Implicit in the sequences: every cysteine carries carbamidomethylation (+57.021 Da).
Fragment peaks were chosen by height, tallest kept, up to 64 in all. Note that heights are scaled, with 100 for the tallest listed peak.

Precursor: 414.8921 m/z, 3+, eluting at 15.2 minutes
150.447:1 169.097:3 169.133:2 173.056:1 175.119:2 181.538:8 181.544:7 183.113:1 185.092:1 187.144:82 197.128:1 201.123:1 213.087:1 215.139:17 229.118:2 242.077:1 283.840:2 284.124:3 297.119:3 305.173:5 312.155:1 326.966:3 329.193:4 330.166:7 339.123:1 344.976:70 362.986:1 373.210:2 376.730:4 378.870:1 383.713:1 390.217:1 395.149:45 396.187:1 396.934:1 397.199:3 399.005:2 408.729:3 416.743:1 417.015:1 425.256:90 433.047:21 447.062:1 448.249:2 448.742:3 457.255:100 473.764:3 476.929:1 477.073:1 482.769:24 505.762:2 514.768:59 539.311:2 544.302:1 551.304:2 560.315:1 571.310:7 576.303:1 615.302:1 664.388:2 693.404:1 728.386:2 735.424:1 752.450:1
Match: TLDPALM(ox)RPGR
Match confidence: 0.98
Theoretical neutral mass: 1241.6550 Da; Intensity explained: 68%; Bonds covered: 7 of 10; From protein: 26S proteasome regulatory subunit 7 (PSMC2, P35998); Protein positions: 326-336; Taxon: Homo sapiens
Assignments: y1 (175.119), y3 (329.193), y6^2+ (373.210), y7^2+ (408.729), y8^2+ (457.255), y8^3+ (305.173), y9^2+ (514.768), y10^2+ (571.310), b2 (215.139), b3 (330.166), y5-17 (615.302), y6-17 (728.386), y7-64 (752.450), y7-64^2+ (376.730), y8-64^2+ (425.256), y9-64^2+ (482.769), y9-18^2+ (505.762), y10-64^2+ (539.311), b2-18 (197.128), b3-18 (312.155), a2 (187.144), int. PA (169.097), int. DP-28 (185.092), int. LD-28 (201.123), int. DP (213.087), int. LD (229.118), int. DPA (284.124)

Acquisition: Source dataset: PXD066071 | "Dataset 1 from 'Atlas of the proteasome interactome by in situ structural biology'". The sample was prepared from Homo sapiens. Experimental condition: treatment: in situ SDA crosslinking with UV; fraction: SEC fraction 7. Proteolysis was carried out with trypsin. Instrument of acquisition: Orbitrap Eclipse.